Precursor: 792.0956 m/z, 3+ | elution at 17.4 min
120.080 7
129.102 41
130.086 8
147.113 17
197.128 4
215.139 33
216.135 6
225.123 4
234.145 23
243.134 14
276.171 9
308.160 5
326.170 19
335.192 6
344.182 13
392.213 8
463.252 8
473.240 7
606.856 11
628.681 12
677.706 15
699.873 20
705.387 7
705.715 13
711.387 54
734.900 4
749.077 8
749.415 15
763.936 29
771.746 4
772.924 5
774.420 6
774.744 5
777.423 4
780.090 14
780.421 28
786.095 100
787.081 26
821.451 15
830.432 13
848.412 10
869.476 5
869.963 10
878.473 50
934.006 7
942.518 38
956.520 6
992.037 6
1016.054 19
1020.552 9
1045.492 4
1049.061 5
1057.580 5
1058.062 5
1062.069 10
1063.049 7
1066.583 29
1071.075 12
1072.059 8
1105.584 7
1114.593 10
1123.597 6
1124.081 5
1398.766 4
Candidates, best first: {"EITFKNDKGEIIRPQAAAGTSK": "99%"}
PTMs: none; Theoretical neutral mass: 2373.2652 Da; Precursor error: -0.1 ppm; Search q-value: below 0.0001; Taxon: Akkermansia muciniphila; Precursor neutral mass: 2373.265 Da
Assignments: 120.080 = immonium F; 129.102 = y(1)-H2O; 130.086 = y(1)-NH3; 147.113 = y(1); 215.139 = a(2); 216.135 = y(2)-H2O; 225.123 = b(2)-H2O; 234.145 = y(2); 243.134 = b(2); 276.171 = int FK; 326.170 = b(3)-H2O; 335.192 = y(3); 344.182 = b(3); 392.213 = y(4); 463.252 = y(5); 473.240 = b(4)-H2O; 606.856 = y(12)^2+; 677.706 = y(19)^3+; 711.387 = y(20)^3+; 749.077 = y(21)^3+; 749.415 = y(21)^3+ isotope; 763.936 = y(15)^2+; 772.924 = b(13)^2+; 786.095 = prec-H2O^3+; 821.451 = b(14)^2+; 830.432 = y(9); 848.412 = b(7); 869.476 = y(17)-H2O^2+; 869.963 = y(17)-NH3^2+; 878.473 = y(17)^2+; 934.006 = y(18)-NH3^2+; 942.518 = y(18)^2+; 956.520 = b(17)^2+; 992.037 = b(18)^2+; 1016.054 = y(19)^2+; 1020.552 = b(19)^2+; 1057.580 = y(20)-H2O^2+; 1058.062 = y(20)-NH3^2+; 1062.069 = b(20)-H2O^2+; 1066.583 = y(20)^2+; 1071.075 = b(20)^2+; 1105.584 = b(21)-H2O^2+; 1114.593 = b(21)^2+; 1398.766 = y(14)

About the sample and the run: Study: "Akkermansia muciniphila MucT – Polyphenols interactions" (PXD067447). This one is from Akkermansia muciniphila ATCC BAA-835. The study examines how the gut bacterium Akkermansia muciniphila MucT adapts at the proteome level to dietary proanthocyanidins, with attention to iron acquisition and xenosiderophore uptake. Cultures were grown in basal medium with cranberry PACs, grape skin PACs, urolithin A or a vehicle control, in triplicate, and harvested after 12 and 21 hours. Experimental condition: strain: MucT (ATCC BAA-835); material: cells; medium: basal medium; treatment: vehicle control; time: 21 h. Cleaved with trypsin. Measured on Orbitrap Exploris 480 (HCD).